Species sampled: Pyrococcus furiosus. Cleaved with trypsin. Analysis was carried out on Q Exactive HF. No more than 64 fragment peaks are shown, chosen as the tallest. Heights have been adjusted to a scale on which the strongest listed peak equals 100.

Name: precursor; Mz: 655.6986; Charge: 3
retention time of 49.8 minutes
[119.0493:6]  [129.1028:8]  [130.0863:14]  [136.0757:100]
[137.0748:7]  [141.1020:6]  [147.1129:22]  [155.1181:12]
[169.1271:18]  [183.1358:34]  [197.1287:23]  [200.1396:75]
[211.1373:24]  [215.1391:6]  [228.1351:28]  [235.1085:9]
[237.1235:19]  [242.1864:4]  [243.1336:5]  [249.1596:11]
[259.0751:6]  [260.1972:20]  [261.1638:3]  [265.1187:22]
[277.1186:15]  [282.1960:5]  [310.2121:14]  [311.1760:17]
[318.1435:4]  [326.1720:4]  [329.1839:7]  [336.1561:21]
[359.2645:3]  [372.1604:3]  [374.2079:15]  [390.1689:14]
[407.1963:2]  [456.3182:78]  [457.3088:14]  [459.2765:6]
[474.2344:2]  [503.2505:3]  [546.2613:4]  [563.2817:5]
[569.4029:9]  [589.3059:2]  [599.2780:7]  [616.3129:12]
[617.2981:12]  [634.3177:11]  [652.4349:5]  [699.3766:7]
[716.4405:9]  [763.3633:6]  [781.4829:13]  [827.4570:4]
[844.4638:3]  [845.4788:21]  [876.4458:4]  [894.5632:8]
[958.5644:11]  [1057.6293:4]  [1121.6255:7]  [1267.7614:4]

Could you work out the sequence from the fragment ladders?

The uncharged mass of the precursor at m/z 655.6986 (3+) is 1964.074 Da.

Reading the y ions from the C-terminus, with water plus a proton (19.018) as the start:
y1 147.1129: +128.0951 = K
y2 260.1972: +113.0843 = L/I
y3 359.2645: +99.0673 = V
y4 456.3182: +97.0537 = P
y5 569.4029: +113.0847 = L/I
y6 716.4405: +147.0376 = M(+15.99)
y7 845.4788: +129.0383 = E
y8 958.5644: +113.0856 = L/I
y9 1121.6255: +163.0611 = Y
Taking the last y ion from MH+ leaves 843.46 = a stretch of undetermined residues

Reading from the N-terminal end, the b series starts at a proton (1.007):
b2 228.1351: +227.1278 = a gap that fits A + R, or L/I + N, or Q + V (order open)
b3 329.1839: +101.0488 = T
b5 563.2817: +234.0978 = a gap that fits A + Y, or F + S, or H + P (order open)
b6 634.3177: +71.0360 = A
b8 844.4638: +210.1461 = a gap that fits L/I + P (order open)

These steps get as far as [gap 227.1278]T[gap 234.0978]A[gap 210.1461]YLEM[+15.9949]LPVLK, leaving the gaps open. L is written for L/I.

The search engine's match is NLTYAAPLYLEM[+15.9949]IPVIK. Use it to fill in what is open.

227.1278 = NL (calculated 227.127)
234.0978 = YA (calculated 234.100)
210.1461 = PL (calculated 210.137)
Its calculated mass is 1964.069 Da, and the precursor gives 1964.074.

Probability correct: 99%
Assigned peaks:
y1-H2O: 129.1028
y1-NH3: 130.0863
immonium Y: 136.0757
y1: 147.1129
int PV: 197.1287
a2: 200.1396
int LT: 215.1391
b2: 228.1351
int YA: 235.1085
int TY-CO: 237.1235
y2-H2O: 242.1864
int LE: 243.1336
y2: 260.1972
int TY: 265.1187
int IPV: 310.2121
b3-H2O: 311.1760
int TYA-H2O: 318.1435
b3: 329.1839
int TYA: 336.1561
y3: 359.2645
int LEM[+15.9949]-H2O: 372.1604
int PLY: 374.2079
int LEM[+15.9949]: 390.1689
y4: 456.3182
b4-H2O: 474.2344
int LEM[+15.9949]I: 503.2505
b5-NH3: 546.2613
b5: 563.2817
y5: 569.4029
b6-H2O: 616.3129
b6-NH3: 617.2981
b6: 634.3177
y6-CH4SO: 652.4349
y6: 716.4405
y7-CH4SO: 781.4829
b8: 844.4638
y7: 845.4788
y8-CH4SO: 894.5632
y8: 958.5644
y9-CH4SO: 1057.6293
y9: 1121.6255
y11-CH4SO: 1267.7614